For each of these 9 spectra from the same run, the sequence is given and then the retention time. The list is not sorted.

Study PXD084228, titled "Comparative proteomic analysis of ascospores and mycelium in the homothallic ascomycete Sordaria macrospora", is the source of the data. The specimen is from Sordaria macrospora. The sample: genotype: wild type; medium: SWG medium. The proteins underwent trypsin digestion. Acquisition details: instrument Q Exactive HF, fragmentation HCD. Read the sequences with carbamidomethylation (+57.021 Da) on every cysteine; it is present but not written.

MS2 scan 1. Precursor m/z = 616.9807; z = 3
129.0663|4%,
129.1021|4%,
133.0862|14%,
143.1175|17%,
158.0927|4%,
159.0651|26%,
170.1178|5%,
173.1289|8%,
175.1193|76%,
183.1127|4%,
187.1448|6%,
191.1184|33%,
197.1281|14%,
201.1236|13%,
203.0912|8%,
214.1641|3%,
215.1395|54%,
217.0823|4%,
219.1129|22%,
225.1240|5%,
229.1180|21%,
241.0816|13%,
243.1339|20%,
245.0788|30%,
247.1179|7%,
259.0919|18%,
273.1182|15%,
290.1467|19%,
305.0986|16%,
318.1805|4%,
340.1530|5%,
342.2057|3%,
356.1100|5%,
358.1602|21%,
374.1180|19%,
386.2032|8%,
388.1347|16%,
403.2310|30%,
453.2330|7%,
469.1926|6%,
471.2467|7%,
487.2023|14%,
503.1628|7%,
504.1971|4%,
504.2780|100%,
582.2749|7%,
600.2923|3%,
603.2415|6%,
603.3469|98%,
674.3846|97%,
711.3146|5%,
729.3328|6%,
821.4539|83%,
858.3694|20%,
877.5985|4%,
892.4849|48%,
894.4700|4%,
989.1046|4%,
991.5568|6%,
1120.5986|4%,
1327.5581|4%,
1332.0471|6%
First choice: EILDEEEVAFAVTLDR
Reliability: 0.98
Fragment annotation:
175.1193,y1
290.1467,y2
403.2310,y3
504.2780,y4
603.3469,y5
674.3846,y6
821.4539,y7
892.4849,y8
991.5568,y9
1120.5986,y10
243.1339,b2
471.2467,b4
600.2923,b5
729.3328,b6
858.3694,b7
158.0927,y1-NH3
273.1182,y2-NH3
386.2032,y3-NH3
225.1240,b2-H2O
453.2330,b4-H2O
582.2749,b5-H2O
711.3146,b6-H2O
215.1395,a2
173.1289,internal-VT-CO
183.1127,internal-VT-H2O
191.1184,internal-AF-CO
201.1236,internal-VT
217.0823,internal-DE-CO
219.1129,internal-AF
229.1180,internal-LD
241.0816,internal-EE-H2O
245.0788,internal-DE
259.0919,internal-EE
318.1805,internal-VAF
340.1530,internal-LDE-H2O
342.2057,internal-ILD
356.1100,internal-DEE-H2O
358.1602,internal-LDE
374.1180,internal-DEE
388.1347,internal-EEE
487.2023,internal-LDEE
503.1628,internal-DEEE
Elution time: 73.5 minutes

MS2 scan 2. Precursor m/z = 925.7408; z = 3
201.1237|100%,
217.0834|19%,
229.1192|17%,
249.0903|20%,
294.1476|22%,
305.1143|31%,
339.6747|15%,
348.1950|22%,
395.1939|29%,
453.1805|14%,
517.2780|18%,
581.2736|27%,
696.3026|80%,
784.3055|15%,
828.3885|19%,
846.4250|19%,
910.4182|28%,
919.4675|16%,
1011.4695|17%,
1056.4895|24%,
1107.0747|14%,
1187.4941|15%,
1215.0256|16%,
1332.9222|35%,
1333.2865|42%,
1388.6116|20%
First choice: TVFVEHDLDSEDTEM(ox)TTIDWTM(ox)K
Reliability: 0.99
Fragment annotation:
294.1476,y2
395.1939,y3
581.2736,y4
696.3026,y5
910.4182,y7
1011.4695,y8
1388.6116,y11
201.1237,b2
348.1950,b3
828.3885,b7
1056.4895,b9
517.2780,y4-CH4SO
217.0834,internal-SE
229.1192,internal-VE
249.0903,internal-M(ox)T
Elution time: 50.3 minutes

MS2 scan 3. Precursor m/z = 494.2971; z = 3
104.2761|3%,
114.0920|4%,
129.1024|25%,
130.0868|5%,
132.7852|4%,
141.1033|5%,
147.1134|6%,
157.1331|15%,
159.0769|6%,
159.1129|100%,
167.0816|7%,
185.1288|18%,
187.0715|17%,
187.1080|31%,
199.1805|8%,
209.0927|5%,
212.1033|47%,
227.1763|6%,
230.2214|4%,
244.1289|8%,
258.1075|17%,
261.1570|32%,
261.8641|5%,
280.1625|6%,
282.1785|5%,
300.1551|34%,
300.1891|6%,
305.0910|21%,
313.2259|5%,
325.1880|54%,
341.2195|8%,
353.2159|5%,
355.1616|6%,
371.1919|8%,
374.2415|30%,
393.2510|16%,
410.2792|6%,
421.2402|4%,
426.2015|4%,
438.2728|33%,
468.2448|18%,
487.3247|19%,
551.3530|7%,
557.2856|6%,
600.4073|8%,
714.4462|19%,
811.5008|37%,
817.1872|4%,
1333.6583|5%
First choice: SVLADALPNLLINK
Reliability: 0.99
Fragment annotation:
147.1134,y1
261.1570,y2
374.2415,y3
487.3247,y4
600.4073,y5
714.4462,y6
811.5008,y7
187.1080,b2
300.1891,b3
557.2856,b6
129.1024,y1-H2O
130.0868,y1-NH3
244.1289,y2-NH3
282.1785,b3-H2O
353.2159,b4-H2O
468.2448,b5-H2O
159.1129,a2
157.1331,internal-LA-CO
159.0769,internal-AD-CO
185.1288,internal-LA
187.0715,internal-AD
199.1805,internal-LL-CO
212.1033,internal-PN
227.1763,internal-LL
258.1075,internal-ADA
300.1551,internal-LAD
325.1880,internal-LPN
341.2195,internal-NLL
371.1919,internal-LADA
438.2728,internal-LPNL
551.3530,internal-PNLLI
Elution time: 69.2 minutes

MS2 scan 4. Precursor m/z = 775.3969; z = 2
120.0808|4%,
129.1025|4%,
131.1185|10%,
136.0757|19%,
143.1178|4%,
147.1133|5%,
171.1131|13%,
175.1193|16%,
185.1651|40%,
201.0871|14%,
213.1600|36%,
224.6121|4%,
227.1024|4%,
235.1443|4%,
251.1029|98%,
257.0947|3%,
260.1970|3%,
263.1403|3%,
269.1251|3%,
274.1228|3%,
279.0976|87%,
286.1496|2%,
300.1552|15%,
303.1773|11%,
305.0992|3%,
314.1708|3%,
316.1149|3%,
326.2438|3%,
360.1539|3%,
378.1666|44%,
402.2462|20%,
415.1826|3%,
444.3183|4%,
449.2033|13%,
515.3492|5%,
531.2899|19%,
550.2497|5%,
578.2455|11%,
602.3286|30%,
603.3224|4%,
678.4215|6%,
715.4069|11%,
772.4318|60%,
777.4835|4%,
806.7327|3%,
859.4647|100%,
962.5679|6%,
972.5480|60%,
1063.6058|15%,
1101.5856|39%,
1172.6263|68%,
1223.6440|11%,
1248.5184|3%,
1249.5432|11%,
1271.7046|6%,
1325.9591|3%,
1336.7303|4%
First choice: DYVAELSGLAEVQR
Reliability: 0.99
Fragment annotation:
175.1193,y1
303.1773,y2
402.2462,y3
531.2899,y4
602.3286,y5
715.4069,y6
772.4318,y7
859.4647,y8
972.5480,y9
1101.5856,y10
1172.6263,y11
1271.7046,y12
279.0976,b2
378.1666,b3
449.2033,b4
578.2455,b5
286.1496,y2-NH3
360.1539,b3-H2O
251.1029,a2
550.2497,a5
143.1178,internal-VA-CO
171.1131,internal-VA
201.0871,internal-AE
235.1443,internal-YV-CO
263.1403,internal-YV
300.1552,internal-VAE
314.1708,internal-AEL
136.0757,immonium Y
Elution time: 61.6 minutes

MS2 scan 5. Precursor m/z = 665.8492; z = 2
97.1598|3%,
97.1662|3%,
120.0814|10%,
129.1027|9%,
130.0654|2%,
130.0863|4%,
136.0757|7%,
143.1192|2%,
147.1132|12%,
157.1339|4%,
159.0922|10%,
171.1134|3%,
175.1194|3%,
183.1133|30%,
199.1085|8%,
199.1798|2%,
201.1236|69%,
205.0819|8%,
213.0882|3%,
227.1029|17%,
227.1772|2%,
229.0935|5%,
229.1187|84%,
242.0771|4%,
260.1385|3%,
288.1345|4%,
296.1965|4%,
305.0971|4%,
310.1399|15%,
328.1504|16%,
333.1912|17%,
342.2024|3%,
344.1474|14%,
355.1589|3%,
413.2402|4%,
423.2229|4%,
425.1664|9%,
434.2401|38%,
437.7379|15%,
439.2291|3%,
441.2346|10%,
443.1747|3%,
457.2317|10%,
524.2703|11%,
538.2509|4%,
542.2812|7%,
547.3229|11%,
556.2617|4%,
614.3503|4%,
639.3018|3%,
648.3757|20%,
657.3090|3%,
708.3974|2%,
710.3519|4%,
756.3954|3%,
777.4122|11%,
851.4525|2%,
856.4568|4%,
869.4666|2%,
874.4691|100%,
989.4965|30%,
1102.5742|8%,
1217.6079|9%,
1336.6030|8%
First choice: LDIDPETITWK
Reliability: 0.99
Fragment annotation:
147.1132,y1
333.1912,y2
434.2401,y3
547.3229,y4
648.3757,y5
777.4122,y6
874.4691,y7
437.7379,y7++
989.4965,y8
1102.5742,y9
1217.6079,y10
229.1187,b2
342.2024,b3
457.2317,b4
129.1027,y1-H2O
130.0863,y1-NH3
856.4568,y7-H2O
201.1236,a2
199.1085,internal-PE-CO
213.0882,internal-DP
227.1029,internal-PE
260.1385,internal-TW-CO
288.1345,internal-TW
310.1399,internal-PET-H2O
328.1504,internal-PET
344.1474,internal-DID
441.2346,internal-PETI
443.1747,internal-DPET
542.2812,internal-PETIT
159.0922,immonium W
Elution time: 56.3 minutes

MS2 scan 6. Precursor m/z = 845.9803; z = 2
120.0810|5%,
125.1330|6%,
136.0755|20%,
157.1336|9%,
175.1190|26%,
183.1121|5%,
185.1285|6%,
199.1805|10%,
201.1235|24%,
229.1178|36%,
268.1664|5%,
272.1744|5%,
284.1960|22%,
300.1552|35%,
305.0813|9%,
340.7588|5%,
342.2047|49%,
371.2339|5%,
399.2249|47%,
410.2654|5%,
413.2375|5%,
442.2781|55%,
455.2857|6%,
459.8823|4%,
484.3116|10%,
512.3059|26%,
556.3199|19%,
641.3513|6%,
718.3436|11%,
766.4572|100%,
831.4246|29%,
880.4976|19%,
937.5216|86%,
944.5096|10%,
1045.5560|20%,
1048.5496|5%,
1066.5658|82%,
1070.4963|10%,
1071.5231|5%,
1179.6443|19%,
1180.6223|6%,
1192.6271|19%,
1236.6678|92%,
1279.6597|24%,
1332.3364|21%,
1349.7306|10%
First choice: LDILGIEGNPINPAVR
Reliability: 0.99
Fragment annotation:
175.1190,y1
442.2781,y4
556.3199,y5
766.4572,y7
880.4976,y8
937.5216,y9
1066.5658,y10
1179.6443,y11
1236.6678,y12
229.1178,b2
342.2047,b3
455.2857,b4
512.3059,b5
1048.5496,y10-H2O
201.1235,a2
484.3116,a5
268.1664,internal-PAV
284.1960,internal-ILG
300.1552,internal-GIE
399.2249,internal-DILG
413.2375,internal-LGIE
Elution time: 67.0 minutes

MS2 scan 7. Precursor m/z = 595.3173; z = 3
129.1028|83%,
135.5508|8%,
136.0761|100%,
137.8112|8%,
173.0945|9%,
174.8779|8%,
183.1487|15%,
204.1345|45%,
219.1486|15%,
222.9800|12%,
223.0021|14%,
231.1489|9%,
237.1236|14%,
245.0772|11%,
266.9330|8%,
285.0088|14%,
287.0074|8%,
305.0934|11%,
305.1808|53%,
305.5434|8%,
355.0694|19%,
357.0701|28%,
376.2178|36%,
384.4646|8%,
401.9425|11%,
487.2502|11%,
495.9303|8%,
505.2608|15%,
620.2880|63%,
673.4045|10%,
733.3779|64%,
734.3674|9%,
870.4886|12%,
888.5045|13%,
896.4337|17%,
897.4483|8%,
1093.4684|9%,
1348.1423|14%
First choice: KVFVQANTYLDEATGK
Reliability: 0.99
Fragment annotation:
204.1345,y2
305.1808,y3
376.2178,y4
505.2608,y5
620.2880,y6
733.3779,y7
896.4337,y8
673.4045,b6
888.5045,b8
129.1028,y1-H2O
487.2502,y5-H2O
870.4886,b8-H2O
245.0772,internal-DE
136.0761,immonium Y
Elution time: 33.5 minutes

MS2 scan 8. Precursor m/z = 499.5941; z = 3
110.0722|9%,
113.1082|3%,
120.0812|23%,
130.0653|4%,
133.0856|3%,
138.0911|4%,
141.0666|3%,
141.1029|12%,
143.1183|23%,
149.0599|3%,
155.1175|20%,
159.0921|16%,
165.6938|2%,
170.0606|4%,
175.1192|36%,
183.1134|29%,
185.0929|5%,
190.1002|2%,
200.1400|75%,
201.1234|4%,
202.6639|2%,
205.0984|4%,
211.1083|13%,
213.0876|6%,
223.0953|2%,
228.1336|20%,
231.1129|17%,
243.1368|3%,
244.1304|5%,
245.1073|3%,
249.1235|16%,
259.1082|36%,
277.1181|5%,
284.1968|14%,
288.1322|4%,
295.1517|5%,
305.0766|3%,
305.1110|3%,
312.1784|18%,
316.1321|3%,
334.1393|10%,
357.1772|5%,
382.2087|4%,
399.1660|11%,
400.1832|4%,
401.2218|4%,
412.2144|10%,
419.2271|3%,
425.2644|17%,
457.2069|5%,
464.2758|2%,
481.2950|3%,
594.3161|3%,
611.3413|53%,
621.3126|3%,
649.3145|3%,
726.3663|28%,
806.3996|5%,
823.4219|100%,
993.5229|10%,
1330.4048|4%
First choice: NLEFGIPDWLHR
Reliability: 0.99
Fragment annotation:
175.1192,y1
312.1784,y2
425.2644,y3
611.3413,y4
726.3663,y5
823.4219,y6
412.2144,y6++
993.5229,y8
228.1336,b2
357.1772,b3
295.1517,y2-NH3
594.3161,y4-NH3
806.3996,y6-NH3
211.1083,b2-NH3
200.1400,a2
185.0929,internal-PD-CO
205.0984,internal-FG
213.0876,internal-PD
249.1235,internal-EF-CO
259.1082,internal-EF-H2O
277.1181,internal-EF
316.1321,internal-EFG-H2O
334.1393,internal-EFG
399.1660,internal-PDW
649.3145,internal-PDWLH
110.0722,immonium H
120.0812,immonium F
159.0921,immonium W
Elution time: 63.8 minutes

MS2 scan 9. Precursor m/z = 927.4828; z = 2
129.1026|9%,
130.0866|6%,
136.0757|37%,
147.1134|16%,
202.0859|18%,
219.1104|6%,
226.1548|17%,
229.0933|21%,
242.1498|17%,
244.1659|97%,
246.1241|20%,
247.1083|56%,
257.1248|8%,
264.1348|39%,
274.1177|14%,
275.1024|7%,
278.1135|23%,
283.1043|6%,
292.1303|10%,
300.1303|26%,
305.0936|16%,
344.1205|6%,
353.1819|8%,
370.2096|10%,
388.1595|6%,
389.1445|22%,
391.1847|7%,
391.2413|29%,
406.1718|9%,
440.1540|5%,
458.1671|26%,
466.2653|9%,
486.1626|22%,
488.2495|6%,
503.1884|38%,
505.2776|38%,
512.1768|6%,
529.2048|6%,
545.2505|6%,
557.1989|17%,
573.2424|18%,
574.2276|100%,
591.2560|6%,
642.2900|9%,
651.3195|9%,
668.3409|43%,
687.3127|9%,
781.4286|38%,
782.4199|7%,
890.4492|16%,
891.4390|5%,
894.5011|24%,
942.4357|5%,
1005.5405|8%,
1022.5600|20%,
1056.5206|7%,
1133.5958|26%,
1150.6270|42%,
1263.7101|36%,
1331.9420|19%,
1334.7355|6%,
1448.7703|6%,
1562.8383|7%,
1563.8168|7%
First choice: QYNNAIQQLLYNFPK
Reliability: 0.99
Fragment annotation:
147.1134,y1
244.1659,y2
391.2413,y3
505.2776,y4
668.3409,y5
781.4286,y6
894.5011,y7
1022.5600,y8
1150.6270,y9
1263.7101,y10
1334.7355,y11
1448.7703,y12
1562.8383,y13
292.1303,b2
406.1718,b3
591.2560,b5
129.1026,y1-H2O
130.0866,y1-NH3
226.1548,y2-H2O
488.2495,y4-NH3
651.3195,y5-NH3
1005.5405,y8-NH3
1133.5958,y9-NH3
274.1177,b2-H2O
275.1024,b2-NH3
388.1595,b3-H2O
389.1445,b3-NH3
503.1884,b4-NH3
573.2424,b5-H2O
574.2276,b5-NH3
687.3127,b6-NH3
942.4357,b8-H2O
1056.5206,b9-NH3
264.1348,a2
229.0933,internal-NN
242.1498,internal-IQ
257.1248,internal-QQ
278.1135,internal-YN
300.1303,internal-NNA
370.2096,internal-IQQ
136.0757,immonium Y
Elution time: 72.1 minutes